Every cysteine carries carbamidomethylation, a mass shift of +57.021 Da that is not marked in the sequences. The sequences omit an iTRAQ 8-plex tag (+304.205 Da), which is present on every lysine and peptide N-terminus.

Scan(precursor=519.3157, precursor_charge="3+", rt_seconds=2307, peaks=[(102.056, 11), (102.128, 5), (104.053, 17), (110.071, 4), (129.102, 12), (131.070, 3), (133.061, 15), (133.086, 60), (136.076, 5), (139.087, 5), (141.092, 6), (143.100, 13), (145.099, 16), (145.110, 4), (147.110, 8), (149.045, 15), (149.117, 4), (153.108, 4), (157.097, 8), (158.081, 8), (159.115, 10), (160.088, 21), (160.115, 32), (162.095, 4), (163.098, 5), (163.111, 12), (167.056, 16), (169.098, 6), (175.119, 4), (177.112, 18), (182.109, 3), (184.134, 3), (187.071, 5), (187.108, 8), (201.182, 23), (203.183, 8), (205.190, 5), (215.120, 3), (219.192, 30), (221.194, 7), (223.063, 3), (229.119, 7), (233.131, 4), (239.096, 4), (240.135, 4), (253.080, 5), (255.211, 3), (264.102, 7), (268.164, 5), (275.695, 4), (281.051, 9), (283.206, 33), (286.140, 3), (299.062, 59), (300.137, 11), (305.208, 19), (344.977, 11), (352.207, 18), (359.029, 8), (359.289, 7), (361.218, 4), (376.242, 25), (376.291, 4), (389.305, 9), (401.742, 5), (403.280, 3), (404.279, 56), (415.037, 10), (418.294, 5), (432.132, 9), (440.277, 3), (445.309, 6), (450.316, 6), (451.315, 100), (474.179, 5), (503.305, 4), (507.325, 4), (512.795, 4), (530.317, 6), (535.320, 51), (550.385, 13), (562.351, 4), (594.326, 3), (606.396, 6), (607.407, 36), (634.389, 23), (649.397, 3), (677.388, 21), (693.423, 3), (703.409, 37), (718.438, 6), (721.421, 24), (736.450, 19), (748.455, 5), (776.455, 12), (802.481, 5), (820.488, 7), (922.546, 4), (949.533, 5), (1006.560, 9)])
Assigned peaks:
- 451.315: y1
- 404.279: b1
- 535.320: b2
- 703.409: b4-H2O
- 607.407: y3
- 721.421: b4
- 634.389: b3
- 736.450: y4
- 104.053: M immonium
- 550.385: y2
- 102.056: E immonium
- 1006.560: b7
- 820.488: b5
- 606.396: a3
- 718.438: y4-H2O
- 802.481: b5-H2O
- 949.533: b6
- 507.325: a2
- 275.695: y2++
- 922.546: y6
- 376.291: a1
- 286.140: internal-VEG
- 693.423: a4
Shortlist:
  VMVSVEGVK (99%)
Formula: C55[13C]14H122N16[15N]2O19S; Theoretical neutral mass: 1554.9265 Da; Error: -0.8 ppm; Bonds covered: 8 of 8; Protein match: Dihydrolipoyl dehydrogenase, mitochondrial (C7M84_017415, A0A423SKE5); Observed mass: 1554.925 Da

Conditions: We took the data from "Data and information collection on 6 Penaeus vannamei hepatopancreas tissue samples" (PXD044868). The sample was taken from Penaeus vannamei. Sample conditions: material: hepatopancreas; treatment: white spot syndrome virus infection; time: 12 h post infection. Digestion enzyme: trypsin. Instrument: Q Exactive HF.